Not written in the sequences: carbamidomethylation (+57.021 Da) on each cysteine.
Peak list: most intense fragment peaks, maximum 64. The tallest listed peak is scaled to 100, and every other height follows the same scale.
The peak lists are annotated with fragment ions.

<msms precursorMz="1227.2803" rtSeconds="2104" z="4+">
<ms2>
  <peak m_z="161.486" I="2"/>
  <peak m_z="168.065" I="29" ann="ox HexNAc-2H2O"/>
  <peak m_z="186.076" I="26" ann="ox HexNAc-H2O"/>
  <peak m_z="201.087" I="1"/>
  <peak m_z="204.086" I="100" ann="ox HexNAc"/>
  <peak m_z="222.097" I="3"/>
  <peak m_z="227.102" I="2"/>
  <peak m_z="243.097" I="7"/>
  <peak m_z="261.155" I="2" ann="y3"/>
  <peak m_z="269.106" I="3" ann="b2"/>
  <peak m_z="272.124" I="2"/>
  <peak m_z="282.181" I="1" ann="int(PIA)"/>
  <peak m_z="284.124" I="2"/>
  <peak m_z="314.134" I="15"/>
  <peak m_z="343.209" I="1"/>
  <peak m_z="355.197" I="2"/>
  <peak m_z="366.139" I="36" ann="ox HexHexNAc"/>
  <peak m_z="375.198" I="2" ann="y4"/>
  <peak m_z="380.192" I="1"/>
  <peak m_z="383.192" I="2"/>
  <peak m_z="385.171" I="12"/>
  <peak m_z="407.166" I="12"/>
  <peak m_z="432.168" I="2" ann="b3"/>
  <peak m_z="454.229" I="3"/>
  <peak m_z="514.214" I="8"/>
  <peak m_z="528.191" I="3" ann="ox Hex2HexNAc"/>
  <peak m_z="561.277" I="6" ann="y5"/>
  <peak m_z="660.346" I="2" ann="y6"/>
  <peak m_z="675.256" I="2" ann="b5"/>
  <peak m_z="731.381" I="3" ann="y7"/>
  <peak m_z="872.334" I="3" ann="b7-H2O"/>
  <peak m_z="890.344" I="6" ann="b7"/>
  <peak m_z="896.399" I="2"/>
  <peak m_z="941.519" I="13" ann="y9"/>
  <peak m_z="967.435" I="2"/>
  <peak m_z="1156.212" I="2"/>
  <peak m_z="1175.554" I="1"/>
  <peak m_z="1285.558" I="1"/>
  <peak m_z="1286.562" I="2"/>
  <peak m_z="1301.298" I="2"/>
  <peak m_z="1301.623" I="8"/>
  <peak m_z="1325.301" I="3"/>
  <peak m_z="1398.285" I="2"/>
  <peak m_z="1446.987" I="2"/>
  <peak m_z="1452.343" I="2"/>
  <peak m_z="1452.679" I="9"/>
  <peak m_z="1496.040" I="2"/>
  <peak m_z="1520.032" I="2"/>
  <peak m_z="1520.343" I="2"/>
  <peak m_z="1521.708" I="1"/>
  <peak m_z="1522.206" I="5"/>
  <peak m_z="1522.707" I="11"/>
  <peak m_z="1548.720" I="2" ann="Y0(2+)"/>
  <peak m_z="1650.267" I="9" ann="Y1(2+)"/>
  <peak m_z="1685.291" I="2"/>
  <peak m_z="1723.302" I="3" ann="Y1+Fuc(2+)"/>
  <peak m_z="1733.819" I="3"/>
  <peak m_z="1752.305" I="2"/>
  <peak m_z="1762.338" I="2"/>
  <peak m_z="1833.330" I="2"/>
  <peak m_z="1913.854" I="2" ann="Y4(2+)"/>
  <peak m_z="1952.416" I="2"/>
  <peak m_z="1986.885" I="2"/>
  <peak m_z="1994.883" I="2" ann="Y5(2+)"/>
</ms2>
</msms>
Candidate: MHYDQSQPPYYN(+1809.67)VTAM(+15.99)NVPIAVWNGGK
Conf.: strong, 90%
Mods: an N-glycan of composition HexNAc5Hex4Fuc1 on N12 and oxidation on M16; Calculated monoisotopic mass: 4905.0930 Da; Share of listed intensity explained: 63%; Bond coverage: 10 of 26; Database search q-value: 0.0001

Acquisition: Digestion enzyme: trypsin. How were the ions fragmented? By HCD.